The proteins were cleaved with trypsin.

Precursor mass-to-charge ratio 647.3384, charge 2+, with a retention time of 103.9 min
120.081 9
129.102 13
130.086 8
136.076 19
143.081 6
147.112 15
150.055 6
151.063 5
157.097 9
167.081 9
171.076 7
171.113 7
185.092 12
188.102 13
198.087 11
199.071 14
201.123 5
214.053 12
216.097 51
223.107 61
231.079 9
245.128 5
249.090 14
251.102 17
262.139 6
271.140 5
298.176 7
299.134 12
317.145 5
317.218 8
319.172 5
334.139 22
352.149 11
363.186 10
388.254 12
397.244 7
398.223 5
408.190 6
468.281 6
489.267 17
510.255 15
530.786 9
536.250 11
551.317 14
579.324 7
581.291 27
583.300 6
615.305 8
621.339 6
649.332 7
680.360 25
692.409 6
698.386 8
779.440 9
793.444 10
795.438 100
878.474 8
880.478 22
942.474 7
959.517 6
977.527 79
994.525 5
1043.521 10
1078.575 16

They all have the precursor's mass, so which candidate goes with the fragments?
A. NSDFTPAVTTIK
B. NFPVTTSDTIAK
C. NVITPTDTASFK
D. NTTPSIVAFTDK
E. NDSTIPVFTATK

Select D (NTTPSIVAFTDK). The counts of b and y ions that match are 1 for A, 1 for B, 1 for C, 13 for D and 1 for E.

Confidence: near certain, 99%
Labelled peaks:
m/z 120.081: imm(F)
m/z 129.102: y1-H2O
m/z 130.086: y1-NH3
m/z 147.112: y1
m/z 157.097: PS-CO internal
m/z 167.081: PS-H2O internal
m/z 171.113: VA internal
m/z 185.092: PS internal
m/z 188.102: a2
m/z 198.087: b2-H2O
m/z 199.071: b2-NH3
m/z 201.123: SI internal
m/z 216.097: b2
m/z 262.139: y2
m/z 298.176: PSI internal
m/z 299.134: b3-H2O
m/z 317.145: b3
m/z 363.186: y3
m/z 397.244: PSIV internal
m/z 468.281: PSIVA internal
m/z 489.267: y9++
m/z 510.255: y4
m/z 530.786: y10-H2O++
m/z 581.291: y5
m/z 680.360: y6
m/z 793.444: y7
m/z 880.478: y8
m/z 959.517: y9-H2O
m/z 977.527: y9
m/z 1078.575: y10
Apparently also in the isolation window: SYTM[+15.9949]PFYAGIK/2 at m/z 647.31, with b2 251.102, y3 317.218, b3 352.149, y4 388.254, y5 551.317, y6 698.386, y7 795.438, y8 942.474, y9 1043.521